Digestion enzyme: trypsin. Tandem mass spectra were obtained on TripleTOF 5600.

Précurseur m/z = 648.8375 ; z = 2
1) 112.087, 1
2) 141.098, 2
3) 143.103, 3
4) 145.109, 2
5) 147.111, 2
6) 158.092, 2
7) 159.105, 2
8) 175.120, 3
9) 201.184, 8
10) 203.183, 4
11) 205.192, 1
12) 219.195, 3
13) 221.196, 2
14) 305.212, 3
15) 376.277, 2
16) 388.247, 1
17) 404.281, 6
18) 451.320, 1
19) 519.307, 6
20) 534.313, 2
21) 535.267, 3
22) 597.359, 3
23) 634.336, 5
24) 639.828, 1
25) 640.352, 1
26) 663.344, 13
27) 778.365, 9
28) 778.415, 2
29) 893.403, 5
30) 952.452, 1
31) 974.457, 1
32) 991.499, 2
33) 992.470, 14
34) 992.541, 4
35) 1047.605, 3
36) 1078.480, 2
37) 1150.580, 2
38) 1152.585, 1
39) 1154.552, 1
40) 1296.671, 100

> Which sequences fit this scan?
[iTRAQ8plex]-VDDSSGSIGR, 99%

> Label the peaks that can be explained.
immonium R-NH3 (112.09), y1-NH3 (158.09), y1 (175.12), tag ion (305.21), b1 (404.28), b2 (519.31), b3 (634.34), parent-H2O 2+ (639.83), y7 (663.34), y8 (778.37), y9 (893.40), b7 (952.45), parent (1296.67)

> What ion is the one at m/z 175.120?
The ion observed at m/z 175.120 is y1. It represents the last residue (R), charge 1+.

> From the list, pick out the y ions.
y1, y7, y8 and y9.

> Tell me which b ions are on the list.
b1, b2, b3 and b7.

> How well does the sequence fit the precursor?
Theoretical m/z = 648.8385, thus error = -1.5 ppm.